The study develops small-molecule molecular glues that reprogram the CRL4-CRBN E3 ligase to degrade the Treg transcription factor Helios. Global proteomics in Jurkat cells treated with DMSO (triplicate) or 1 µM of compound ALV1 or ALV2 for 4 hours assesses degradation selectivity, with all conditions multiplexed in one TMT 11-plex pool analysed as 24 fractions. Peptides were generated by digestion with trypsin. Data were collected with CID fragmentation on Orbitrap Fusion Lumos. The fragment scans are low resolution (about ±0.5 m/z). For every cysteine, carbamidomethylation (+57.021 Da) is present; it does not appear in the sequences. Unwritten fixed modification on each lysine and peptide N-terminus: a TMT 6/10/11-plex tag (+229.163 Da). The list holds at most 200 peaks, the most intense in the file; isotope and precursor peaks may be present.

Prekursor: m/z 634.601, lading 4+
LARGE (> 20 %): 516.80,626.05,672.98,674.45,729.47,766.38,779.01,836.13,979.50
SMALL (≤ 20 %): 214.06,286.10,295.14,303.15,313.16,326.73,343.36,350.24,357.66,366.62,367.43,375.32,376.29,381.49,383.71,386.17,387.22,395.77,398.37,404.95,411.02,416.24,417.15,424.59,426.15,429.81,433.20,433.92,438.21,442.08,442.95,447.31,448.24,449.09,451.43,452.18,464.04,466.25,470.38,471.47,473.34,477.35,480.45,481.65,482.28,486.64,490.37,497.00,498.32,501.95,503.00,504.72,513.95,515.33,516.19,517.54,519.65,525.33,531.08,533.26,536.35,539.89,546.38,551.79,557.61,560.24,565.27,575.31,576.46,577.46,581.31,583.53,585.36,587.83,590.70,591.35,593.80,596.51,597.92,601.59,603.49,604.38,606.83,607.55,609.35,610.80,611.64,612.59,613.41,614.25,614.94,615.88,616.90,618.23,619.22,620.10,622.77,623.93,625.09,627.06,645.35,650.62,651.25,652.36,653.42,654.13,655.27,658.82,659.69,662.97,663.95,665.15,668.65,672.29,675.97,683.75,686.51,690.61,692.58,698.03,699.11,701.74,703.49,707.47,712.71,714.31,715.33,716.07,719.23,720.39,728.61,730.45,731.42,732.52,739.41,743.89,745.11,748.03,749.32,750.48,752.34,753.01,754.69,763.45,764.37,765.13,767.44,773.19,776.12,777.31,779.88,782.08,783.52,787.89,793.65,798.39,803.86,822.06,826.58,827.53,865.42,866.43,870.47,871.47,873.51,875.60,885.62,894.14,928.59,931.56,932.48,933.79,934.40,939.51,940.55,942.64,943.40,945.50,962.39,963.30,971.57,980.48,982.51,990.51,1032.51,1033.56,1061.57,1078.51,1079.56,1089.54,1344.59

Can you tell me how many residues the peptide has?
Its length is 19 residues.

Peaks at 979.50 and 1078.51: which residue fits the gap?
A difference of 99.01 is observed; it matches valine (V), residue mass 99.07.

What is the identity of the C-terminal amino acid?
Arginine [R].

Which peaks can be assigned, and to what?
y_2 +QR = 303.15 | y_3 +I = 416.24 | y_4 +V = 515.33 | y_5 +H = 652.36 | y_6 +N = 766.38 | y_6 2+ = 383.71 | y_7 +V = 865.42 | y_7 2+ = 433.20 | y_8 +N = 979.50 | y_8 2+ = 490.37 | y_9 +V = 1078.51 | y_9 2+ = 539.89 | y_13 2+ = 752.34 | b_6 = 1032.51 | b_6 2+ = 516.80 | b_8 2+ +PT = 615.88 | b_9 2+ +N = 672.98 | b_10 2+ +I = 729.47 | b_11 2+ +V = 779.01 | b_12 2+ +N = 836.13 | b_13 2+ +V = 885.62 | b_14 2+ +N = 942.64 | b_15 3+ +H = 674.45 | b_16 3+ +V = 707.47 | b_17 3+ +I = 745.11 | b_18 3+ +Q = 787.89 | y_6-NH3 = 749.32 | b_2-NH3 = 466.25 | y_3 M+1 = 417.15 | y_4 M+1 = 516.19 | y_6 M+1 = 767.44 | y_7 M+1 = 866.43 | y_8 M+1 = 980.48 | b_6 M+1 = 1033.56 | y_9 M+1 = 1079.56

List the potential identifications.
RPFCIEPTNIVNVNHVIQR, 0.99

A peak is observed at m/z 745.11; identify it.
The peak at m/z 745.11 is b_17 3+: the first 17 residues (RPFCIEPTNIVNVNHVI), charge 3+.

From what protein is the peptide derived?
Neutral amino acid transporter 9 (SLC38A9, Q8NBW4), residues 38 to 56.

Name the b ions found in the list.
b6, b8, b9, b10, b11, b12, b13, b14, b15, b16, b17 and b18.

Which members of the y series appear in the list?
y2, y3, y4, y5, y6, y7, y8, y9 and y13.